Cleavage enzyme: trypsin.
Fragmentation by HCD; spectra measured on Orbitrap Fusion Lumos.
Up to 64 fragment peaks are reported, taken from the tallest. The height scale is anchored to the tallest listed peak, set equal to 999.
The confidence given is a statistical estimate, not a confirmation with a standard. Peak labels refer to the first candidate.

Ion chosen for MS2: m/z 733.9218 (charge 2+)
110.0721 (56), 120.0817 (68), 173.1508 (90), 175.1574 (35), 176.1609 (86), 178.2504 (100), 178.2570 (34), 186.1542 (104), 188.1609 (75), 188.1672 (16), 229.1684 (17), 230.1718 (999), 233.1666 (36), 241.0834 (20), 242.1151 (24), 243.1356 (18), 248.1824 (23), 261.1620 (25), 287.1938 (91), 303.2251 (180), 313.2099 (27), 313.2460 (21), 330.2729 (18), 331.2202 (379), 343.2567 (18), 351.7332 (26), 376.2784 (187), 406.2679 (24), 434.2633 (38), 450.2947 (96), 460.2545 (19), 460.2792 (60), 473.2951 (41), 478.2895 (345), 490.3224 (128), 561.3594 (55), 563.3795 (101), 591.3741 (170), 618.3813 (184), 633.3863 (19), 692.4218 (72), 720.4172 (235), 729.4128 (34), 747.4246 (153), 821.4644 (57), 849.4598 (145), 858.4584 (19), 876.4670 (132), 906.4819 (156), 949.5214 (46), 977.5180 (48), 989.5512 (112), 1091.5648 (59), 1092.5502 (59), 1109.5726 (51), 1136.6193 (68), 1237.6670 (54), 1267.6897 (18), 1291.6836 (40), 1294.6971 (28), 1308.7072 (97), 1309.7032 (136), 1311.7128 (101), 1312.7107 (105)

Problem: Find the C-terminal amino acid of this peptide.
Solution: K, that is, lysine.

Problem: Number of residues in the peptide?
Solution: It has 9 residues.

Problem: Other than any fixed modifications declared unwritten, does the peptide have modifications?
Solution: Yes. On the peptide: a TMT 6/10/11-plex tag on the N-terminus and a TMT 6/10/11-plex tag on K9.

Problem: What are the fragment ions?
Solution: 120.0817 [imm F]; 230.1718 [cleaved tag]; 233.1666 [internal-FL-CO]; 243.1356 [internal-LE]; 261.1620 [internal-FL]; 303.2251 [a(1)]; 331.2202 [b(1)]; 376.2784 [y(1)]; 450.2947 [a(2)]; 460.2792 [b(2)-H2O]; 473.2951 [y(2)-NH3]; 478.2895 [b(2)]; 490.3224 [y(2)]; 561.3594 [y(3)]; 563.3795 [a(3)]; 591.3741 [b(3)]; 618.3813 [y(4)]; 692.4218 [a(4)]; 720.4172 [b(4)]; 729.4128 [y(5)-H2O]; 747.4246 [y(5)]; 821.4644 [a(5)]; 849.4598 [b(5)]; 858.4584 [y(6)-H2O]; 876.4670 [y(6)]; 906.4819 [b(6)]; 949.5214 [a(7)]; 977.5180 [b(7)]; 989.5512 [y(7)]; 1091.5648 [b(8)]; 1136.6193 [y(8)]

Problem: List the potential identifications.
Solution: [TMT6plex]-TFLEEGANK[TMT6plex]
Confidence: confident, 99%

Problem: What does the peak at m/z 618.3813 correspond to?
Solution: For m/z 618.3813, the assignment is y(4): the last 4 residues (GANK), charge 1+.